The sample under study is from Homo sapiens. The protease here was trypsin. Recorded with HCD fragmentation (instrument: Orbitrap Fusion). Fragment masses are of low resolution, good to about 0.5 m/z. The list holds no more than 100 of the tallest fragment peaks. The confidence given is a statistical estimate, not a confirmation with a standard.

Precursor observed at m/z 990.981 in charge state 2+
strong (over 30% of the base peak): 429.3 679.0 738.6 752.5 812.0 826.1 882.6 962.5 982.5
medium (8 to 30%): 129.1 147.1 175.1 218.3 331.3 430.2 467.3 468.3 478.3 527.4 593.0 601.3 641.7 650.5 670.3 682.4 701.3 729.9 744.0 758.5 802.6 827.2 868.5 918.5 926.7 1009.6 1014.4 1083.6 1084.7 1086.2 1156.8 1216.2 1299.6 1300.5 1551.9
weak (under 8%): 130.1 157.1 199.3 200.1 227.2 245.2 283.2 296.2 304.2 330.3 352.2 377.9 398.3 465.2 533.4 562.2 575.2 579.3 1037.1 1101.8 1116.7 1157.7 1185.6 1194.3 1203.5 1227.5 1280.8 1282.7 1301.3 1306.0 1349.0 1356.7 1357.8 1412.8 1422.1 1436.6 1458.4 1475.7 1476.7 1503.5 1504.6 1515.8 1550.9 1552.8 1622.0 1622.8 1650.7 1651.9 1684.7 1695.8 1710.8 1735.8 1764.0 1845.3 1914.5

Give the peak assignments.
147.1 y1
218.3 y2
331.3 y3
478.3 y4
682.4 y6
1280.8 y11
304.2 b2
467.3 b3
701.3 b5
527.4 b8^2+
593.0 b9^2+
1299.6 b10
650.5 b10^2+
1356.7 b11
679.0 b11^2+
1503.5 b12
752.5 b12^2+
1650.7 b13
826.1 b13^2+
1764.0 b14
882.6 b14^2+
200.1 y2-H2O
1282.7 b10-NH3
1475.7 a12
1622.8 a13
1735.8 a14
129.1 a1 or y1-H2O
1300.5 b10 isotope
1357.8 b11 isotope
1504.6 b12 isotope
1651.9 b13 isotope

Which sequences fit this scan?
RFYPHTHNMDGFFIAK (99%)

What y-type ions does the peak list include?
y1, y2, y3, y4, y6 and y11.

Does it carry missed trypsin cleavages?
The peptide has 1, after R1.